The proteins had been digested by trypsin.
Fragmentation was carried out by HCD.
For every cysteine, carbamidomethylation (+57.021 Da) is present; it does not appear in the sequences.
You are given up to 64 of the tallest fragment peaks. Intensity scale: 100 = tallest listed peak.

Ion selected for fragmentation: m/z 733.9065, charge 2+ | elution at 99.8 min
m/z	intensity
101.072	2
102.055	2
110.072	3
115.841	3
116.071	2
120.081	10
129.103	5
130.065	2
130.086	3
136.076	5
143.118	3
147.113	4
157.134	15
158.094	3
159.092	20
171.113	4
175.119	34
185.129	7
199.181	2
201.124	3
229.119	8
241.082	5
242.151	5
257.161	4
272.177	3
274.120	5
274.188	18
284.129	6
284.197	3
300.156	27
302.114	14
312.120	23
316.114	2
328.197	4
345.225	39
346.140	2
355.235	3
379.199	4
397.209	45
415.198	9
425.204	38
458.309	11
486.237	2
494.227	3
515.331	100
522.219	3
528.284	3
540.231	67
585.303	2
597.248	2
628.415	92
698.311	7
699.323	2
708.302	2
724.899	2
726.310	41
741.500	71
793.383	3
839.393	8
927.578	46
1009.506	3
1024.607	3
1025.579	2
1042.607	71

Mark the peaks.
[(101.072, "Q immonium"), (102.055, "E immonium"), (143.118, "internal LG-CO"), (157.134, "internal AI-CO"), (158.094, "y1-NH3"), (159.092, "W immonium"), (171.113, "internal LG"), (175.119, "y1"), (185.129, "internal AI"), (201.124, "internal ID-CO"), (229.119, "internal ID"), (241.082, "b2"), (242.151, "internal GLA"), (257.161, "y2-NH3"), (274.120, "internal DW-CO"), (274.188, "y2"), (284.197, "internal LLG"), (300.156, "internal AID"), (302.114, "internal DW"), (312.120, "b3"), (328.197, "y3-NH3"), (345.225, "y3"), (355.235, "internal LGLA"), (397.209, "a4"), (415.198, "internal IDW"), (425.204, "b4"), (458.309, "y4"), (486.237, "internal AIDW"), (515.331, "y5"), (522.219, "b5-H2O"), (528.284, "internal IDWL"), (540.231, "b5"), (628.415, "y6"), (698.311, "a6"), (708.302, "b6-H2O"), (724.899, "p-H2O²⁺"), (726.310, "b6"), (741.500, "y7"), (839.393, "b7"), (927.578, "y8"), (1009.506, "b9"), (1025.579, "y9-NH3"), (1042.607, "y9")]

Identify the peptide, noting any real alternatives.
1) [Gln->pyro-Glu]-QEAIDWLLGLAVR (confident, 99%)

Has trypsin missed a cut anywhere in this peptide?
Zero.

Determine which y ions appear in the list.
y1, y2, y3, y4, y5, y6, y7, y8 and y9.

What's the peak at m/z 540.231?
The ion b5 accounts for m/z 540.231: the first 5 residues (QEAID), charge 1+.